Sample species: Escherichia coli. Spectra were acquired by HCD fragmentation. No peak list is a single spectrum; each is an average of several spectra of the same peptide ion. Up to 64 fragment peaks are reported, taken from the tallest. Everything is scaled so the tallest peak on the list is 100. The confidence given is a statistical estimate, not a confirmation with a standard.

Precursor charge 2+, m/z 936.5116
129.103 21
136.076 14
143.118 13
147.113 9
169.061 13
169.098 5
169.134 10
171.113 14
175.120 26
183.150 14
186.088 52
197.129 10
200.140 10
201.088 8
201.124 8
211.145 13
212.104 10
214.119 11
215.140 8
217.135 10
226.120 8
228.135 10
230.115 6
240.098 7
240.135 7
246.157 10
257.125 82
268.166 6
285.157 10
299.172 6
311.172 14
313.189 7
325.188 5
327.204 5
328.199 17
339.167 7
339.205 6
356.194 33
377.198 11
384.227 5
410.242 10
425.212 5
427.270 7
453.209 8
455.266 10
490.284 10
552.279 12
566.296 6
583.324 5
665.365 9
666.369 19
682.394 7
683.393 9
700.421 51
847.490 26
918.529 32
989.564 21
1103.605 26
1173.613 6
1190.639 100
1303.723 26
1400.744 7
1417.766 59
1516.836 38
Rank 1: GQAVVNISNAAFPILMAR
P(correct): 0.99
Modifications: none
Chemical formula: C83H138N24O23S
Calculated mass: 1871.0087 Da
Bond coverage: 15 of 17
Source protein: Putative lipoprotein AcfD homolog (yghJ, P0CK95)
Protein positions: 487-504
Interpreted peaks:
ion	m/z
int(AV-CO)	143.118
b2-NH3	169.061
int(AV)	171.113
y1	175.120
int(PI-CO)	183.150
b2	186.088
int(NI-CO)	200.140
int(IS)	201.124
int(PI)	211.145
int(VN)	214.119
int(NI)	228.135
b3-NH3	240.098
y2	246.157
b3	257.125
int(QAV)	299.172
int(VVN)	313.189
int(VNI)	327.204
a4	328.199
b4-NH3	339.167
b4	356.194
y3	377.198
int(AVVN)	384.227
a5	427.270
b5	455.266
y4	490.284
b6-NH3	552.279
b7-NH3	665.365
b7	682.394
y6-NH3	683.393
y6	700.421
y7	847.490
y8	918.529
y9	989.564
y10	1103.605
y11-NH3	1173.613
y11	1190.639
y12	1303.723
y13-NH3	1400.744
y13	1417.766
y14	1516.836